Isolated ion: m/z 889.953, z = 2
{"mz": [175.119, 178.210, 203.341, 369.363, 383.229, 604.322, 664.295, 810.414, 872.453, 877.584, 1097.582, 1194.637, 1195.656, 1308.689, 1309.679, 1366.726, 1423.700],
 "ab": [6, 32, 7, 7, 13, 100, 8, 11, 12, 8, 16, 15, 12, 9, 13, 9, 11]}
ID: GGIGADGGPPPWIPFGQR - 90%
Mods: none | Molecular formula: C82H119N23O22 | Theoretical neutral mass: 1777.8900 Da | Bonds covered: 6 of 17 | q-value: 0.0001 | From protein: Survival of motor neuron-related-splicing factor 30 (LOC113508535, A0A7E5X4V4) | Residues: 171-188 | Organism: Trichoplusia ni
Labelled peaks:
y1+: 175.119
y5+: 604.322
b9-H2O+: 664.295
y9+: 1097.582
y10+: 1194.637
y12+: 1308.689
y13+: 1423.700

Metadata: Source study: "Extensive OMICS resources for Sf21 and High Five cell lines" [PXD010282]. Organisms in this study: Spodoptera frugiperda and Trichoplusia ni. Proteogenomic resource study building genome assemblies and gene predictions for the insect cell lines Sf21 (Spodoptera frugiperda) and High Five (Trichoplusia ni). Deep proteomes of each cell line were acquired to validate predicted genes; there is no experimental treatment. Sample details: strain: High Five; material: cells; extract: tryptic peptides, high pH reversed-phase prefractionated; method: MaxQuant Andromeda peak list, HCD FTMS. The peptides result from digestion with trypsin. Processing: isotope clusters collapsed and converted to charge 1; other peaks left as measured.